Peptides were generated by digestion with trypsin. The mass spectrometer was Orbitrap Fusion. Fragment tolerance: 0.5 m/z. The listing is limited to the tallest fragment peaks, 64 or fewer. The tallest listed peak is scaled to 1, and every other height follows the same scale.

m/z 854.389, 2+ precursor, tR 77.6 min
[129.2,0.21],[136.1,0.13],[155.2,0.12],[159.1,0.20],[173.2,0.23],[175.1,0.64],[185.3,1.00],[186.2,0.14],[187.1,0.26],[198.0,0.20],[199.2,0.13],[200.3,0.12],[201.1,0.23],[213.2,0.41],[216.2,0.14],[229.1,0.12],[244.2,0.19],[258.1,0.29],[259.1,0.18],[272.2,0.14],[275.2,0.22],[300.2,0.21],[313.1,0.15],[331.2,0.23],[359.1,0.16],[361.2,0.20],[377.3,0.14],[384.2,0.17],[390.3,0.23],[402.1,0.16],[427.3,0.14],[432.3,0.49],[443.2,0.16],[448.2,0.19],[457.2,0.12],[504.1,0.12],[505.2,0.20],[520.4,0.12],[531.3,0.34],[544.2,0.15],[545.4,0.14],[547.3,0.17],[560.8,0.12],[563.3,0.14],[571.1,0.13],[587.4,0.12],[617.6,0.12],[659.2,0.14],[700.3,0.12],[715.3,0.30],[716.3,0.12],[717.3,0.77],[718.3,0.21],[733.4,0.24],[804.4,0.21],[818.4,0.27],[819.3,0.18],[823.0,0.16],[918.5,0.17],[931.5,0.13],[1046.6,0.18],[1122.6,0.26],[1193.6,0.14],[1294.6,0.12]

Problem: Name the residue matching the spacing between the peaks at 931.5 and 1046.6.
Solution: Gap of 115.1 observed, consistent with residue mass 115.0 for aspartate (D).

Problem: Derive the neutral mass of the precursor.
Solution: The neutral mass is 1706.763 Da, from (m/z − 1.00728) × 2.

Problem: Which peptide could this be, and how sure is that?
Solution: ASGADLFDLTPDDDQK
Confidence: 0.99
Could also be: nothing close

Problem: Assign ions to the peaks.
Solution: 129.2: y1-H2O+ | 159.1: b2+ | 198.0: b3-H2O+ | 216.2: b3+ | 258.1: y2-NH3+ | 275.2: y2+ | 384.2: b5-H2O+ | 390.3: y3+ | 402.1: b5+ | 505.2: y4+ | 700.3: y6-NH3+ | 717.3: y6+ | 718.3: y6+ 13C | 818.4: y7+ | 819.3: y7+ 13C | 931.5: y8+ | 1046.6: y9+ | 1193.6: y10+